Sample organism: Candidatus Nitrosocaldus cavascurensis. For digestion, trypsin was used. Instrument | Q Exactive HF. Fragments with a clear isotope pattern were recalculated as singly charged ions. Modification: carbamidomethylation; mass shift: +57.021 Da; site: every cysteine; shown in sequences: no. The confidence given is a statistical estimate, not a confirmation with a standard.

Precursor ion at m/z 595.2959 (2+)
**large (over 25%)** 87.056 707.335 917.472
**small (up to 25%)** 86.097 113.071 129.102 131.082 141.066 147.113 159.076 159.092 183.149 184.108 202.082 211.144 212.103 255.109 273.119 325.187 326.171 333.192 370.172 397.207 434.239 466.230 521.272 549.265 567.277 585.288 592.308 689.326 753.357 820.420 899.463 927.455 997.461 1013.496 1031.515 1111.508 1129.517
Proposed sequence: ASNPLDASTWK (99%)
PTMs: none
Formula: C52H80N14O18
Precursor mass error: -0.2 ppm
Stretches of unproven order: A1-S2
Interpreted peaks: 147.113 = y1 | 333.192 = y2 | 434.239 = y3 | 521.272 = y4 | 592.308 = y5 | 707.335 = y6 | 820.420 = y7 | 917.472 = y8 | 1031.515 = y9 | 159.076 = b2 | 273.119 = b3 | 370.172 = b4 | 129.102 = y1-H2O | 689.326 = y6-H2O | 899.463 = y8-H2O | 1013.496 = y9-H2O | 141.066 = b2-H2O | 255.109 = b3-H2O | 466.230 = b5-NH3 | 131.082 = a2 | 183.149 = internal PL-CO | 184.108 = internal NP-CO | 202.082 = internal SN | 211.144 = internal PL | 212.103 = internal NP | 325.187 = internal NPL | 326.171 = internal PLD | 397.207 = internal PLDA | 585.288 = internal PLDAST | 86.097 = immonium L/I | 87.056 = immonium N | 159.092 = immonium W